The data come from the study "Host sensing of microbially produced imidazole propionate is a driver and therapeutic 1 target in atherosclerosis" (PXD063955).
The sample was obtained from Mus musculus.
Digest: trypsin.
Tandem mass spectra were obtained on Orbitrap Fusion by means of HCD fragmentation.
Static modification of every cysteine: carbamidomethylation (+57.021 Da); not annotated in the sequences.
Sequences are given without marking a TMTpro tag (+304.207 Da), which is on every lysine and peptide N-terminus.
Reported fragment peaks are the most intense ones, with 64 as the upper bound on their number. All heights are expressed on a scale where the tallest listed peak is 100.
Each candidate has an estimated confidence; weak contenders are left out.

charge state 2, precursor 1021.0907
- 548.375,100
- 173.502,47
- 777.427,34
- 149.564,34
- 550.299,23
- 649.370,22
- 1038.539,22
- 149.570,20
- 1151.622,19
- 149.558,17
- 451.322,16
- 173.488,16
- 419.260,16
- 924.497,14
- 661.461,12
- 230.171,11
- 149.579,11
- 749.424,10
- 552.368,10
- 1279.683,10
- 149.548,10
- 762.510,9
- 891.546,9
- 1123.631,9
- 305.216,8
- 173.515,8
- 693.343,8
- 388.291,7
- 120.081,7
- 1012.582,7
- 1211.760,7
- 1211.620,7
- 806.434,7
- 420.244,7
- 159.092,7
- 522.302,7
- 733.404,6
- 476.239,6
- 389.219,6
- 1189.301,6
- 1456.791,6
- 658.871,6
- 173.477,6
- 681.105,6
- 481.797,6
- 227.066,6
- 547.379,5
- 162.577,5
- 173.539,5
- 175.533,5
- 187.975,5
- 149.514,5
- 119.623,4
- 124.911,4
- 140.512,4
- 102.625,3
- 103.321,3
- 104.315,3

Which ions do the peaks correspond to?
imm(F) = 120.081, intact tag = 305.216, b1 = 419.260, y1 = 451.322, a2 = 522.302, y2 = 548.375, b2 = 550.299, b3 = 649.370, y3 = 661.461, y4 = 762.510, b4 = 777.427, b5 = 924.497, p-NH3(2+) = 1012.582, b6 = 1038.539, a7 = 1123.631, b7 = 1151.622, b8 = 1279.683

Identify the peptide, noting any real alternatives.
NMVQFNLQTLPK
Estimated probability: 99%

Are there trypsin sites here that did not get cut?
The peptide contains none.

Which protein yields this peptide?
Eukaryotic translation initiation factor 3 subunit D (Eif3d, O70194), residues 113 to 124.